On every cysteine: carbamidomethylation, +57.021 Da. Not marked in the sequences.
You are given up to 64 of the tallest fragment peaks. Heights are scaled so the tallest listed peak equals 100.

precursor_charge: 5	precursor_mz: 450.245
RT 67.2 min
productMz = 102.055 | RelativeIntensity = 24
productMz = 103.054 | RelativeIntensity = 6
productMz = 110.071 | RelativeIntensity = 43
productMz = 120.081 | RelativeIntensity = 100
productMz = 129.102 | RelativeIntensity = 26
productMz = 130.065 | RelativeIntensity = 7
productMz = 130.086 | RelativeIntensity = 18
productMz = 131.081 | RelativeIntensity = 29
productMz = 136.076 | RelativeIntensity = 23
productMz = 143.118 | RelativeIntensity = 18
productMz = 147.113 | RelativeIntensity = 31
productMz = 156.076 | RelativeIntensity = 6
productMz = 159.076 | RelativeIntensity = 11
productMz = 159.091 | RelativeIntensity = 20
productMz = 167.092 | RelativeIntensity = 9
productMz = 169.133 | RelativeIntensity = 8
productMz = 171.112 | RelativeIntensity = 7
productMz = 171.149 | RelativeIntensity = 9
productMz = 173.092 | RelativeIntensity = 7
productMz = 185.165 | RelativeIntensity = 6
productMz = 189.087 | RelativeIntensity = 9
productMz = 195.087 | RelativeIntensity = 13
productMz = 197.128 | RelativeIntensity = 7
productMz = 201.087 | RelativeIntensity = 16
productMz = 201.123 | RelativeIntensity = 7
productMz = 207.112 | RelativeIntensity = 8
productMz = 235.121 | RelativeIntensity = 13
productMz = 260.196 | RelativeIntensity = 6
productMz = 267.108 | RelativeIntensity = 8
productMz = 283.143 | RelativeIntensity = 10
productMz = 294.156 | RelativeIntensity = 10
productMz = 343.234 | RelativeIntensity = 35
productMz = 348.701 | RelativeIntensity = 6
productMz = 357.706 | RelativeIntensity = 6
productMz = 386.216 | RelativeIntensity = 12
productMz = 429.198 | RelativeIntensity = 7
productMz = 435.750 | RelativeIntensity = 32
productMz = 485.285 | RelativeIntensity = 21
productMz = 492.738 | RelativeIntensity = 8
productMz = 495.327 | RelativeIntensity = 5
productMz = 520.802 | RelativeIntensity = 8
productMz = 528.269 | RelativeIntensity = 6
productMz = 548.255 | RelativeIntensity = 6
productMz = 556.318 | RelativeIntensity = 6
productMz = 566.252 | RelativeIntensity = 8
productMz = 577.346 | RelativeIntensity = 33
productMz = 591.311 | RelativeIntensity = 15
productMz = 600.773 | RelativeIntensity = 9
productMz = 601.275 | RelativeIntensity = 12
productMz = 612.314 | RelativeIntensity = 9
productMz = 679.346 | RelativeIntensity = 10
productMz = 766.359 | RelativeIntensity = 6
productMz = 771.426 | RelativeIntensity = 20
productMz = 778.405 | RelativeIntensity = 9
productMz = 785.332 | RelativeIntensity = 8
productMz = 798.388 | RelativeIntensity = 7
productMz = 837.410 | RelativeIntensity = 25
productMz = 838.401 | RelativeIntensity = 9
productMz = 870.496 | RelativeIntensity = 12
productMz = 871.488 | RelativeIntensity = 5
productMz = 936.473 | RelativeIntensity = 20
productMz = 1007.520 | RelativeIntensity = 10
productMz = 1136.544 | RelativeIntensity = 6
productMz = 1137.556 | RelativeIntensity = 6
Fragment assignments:
imm(E) 102.06
imm(H) 110.07
y1-H2O 129.10
y1-NH3 130.09
a2 131.08
AV-CO internal 143.12
y1 147.11
b2 159.08
GH-CO internal 167.09
PV-CO internal 169.13
AV internal 171.11
EA-CO internal 173.09
GH internal 195.09
PV internal 197.13
EA internal 201.09
HP internal 235.12
EH internal 267.11
VGH internal 294.16
y3 343.23
y6^2 357.71
y7^2 386.22
GHPH internal 429.20
y8^2 435.75
y9^2 485.29
y10^2 520.80
y11^2 556.32
y5 577.35
y7 771.43
b8 837.41
y8 870.50
b9 936.47
b10 1007.52
Interpretation: SALVEHEAVAEAAVVGHPHPVK (very strong)
Calculated monoisotopic mass: 2246.1808 Da | Bond coverage: 13 of 21 | From protein: Acetyl-coenzyme A synthetase, cytoplasmic (ACSS2, Q9NR19) | Position in protein: 586-607 | Species: Homo sapiens | Precursor neutral mass: 2246.189 Da

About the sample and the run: The specimen is from Homo sapiens. Recorded for this sample: method: Q Exactive, LC-MS/MS. The experiment used HCD for fragmentation.